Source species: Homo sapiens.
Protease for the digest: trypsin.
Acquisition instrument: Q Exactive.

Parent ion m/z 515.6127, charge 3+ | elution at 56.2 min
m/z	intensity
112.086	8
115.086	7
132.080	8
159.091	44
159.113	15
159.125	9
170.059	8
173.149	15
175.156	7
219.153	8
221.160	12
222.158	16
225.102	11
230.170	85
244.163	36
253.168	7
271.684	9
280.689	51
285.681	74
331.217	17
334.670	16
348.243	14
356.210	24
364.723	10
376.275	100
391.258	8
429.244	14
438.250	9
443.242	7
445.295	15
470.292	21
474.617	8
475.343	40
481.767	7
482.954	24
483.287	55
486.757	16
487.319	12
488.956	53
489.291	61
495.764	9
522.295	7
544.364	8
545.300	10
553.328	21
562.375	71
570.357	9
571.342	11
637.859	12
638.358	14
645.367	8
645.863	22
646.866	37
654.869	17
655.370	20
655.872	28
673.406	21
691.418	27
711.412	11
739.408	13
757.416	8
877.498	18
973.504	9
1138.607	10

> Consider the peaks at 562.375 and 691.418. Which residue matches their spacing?
It works out to 129.043, which fits glutamate (E) (residue mass 129.043).

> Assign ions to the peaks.
376.275 y1; 475.343 y2; 562.375 y3; 691.418 y4; 877.498 y5; 331.217 b1; 487.319 b2; 244.163 b2^2+; 334.670 b3^2+; 544.364 y3-H2O; 673.406 y4-H2O; 470.292 b2-NH3; 570.357 b3-H3PO4; 285.681 b3-H3PO4^2+; 443.242 b5-H3PO4^2+; 486.757 b6-H3PO4^2+; 482.954 prec-H3PO4^3+; 112.086 immonium R-NH3; 159.091 immonium W; 230.170 tag ion

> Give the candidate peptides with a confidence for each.
[TMT6plex]-TRT[Phospho]WESVK[TMT6plex]
Assignment confidence: very high, 99%
Not ruled out: n/a